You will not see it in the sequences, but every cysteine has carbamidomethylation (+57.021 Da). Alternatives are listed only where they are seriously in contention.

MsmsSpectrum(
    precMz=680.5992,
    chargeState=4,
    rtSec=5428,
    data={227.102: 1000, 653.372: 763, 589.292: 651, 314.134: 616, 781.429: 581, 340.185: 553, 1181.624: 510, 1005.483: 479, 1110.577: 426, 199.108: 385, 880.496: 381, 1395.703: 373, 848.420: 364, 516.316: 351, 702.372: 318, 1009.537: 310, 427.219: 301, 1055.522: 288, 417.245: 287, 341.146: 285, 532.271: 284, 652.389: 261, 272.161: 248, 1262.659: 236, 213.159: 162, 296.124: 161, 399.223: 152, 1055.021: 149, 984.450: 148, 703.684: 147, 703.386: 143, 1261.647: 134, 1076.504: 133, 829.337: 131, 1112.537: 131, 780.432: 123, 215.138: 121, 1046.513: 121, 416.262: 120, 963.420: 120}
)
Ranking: {"ALSPEIVGQEHYDVATEVQHVLQ(+0.98)R": "90%"}
Calculated mass: 2718.3613 Da
Precursor error: +2.3 ppm
Intensity explained: 73%
Taxon: Streptococcus mutans
Order not fixed by the main ion series: A1-S3, P4-I6, G8-E10, H11-Y12, D13-V14, L22-R24
Peak assignments: 199.108 internal-PE-CO; 213.159 internal-IV; 227.102 internal-PE; 272.161 b3; 296.124 internal-SPE-H2O; 314.134 internal-SPE; 340.185 internal-PEI; 399.223 internal-EIVG; 417.245 y3; 427.219 internal-LSPE; 516.316 y4; 653.372 y5; 703.684 y18+++; 781.429 y6; 848.420 y14++; 880.496 y7; 1005.483 y17++; 1009.537 y8; 1046.513 y18-NH3++; 1055.021 y18++; 1055.522 y18++ M+1; 1110.577 y9; 1181.624 y10; 1395.703 y12

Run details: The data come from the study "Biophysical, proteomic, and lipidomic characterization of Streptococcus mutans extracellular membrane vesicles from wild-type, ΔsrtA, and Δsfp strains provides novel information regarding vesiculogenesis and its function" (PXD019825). Sample organism: Streptococcus mutans serotype C. The proteins were cleaved with trypsin. Measured on Q Exactive HF.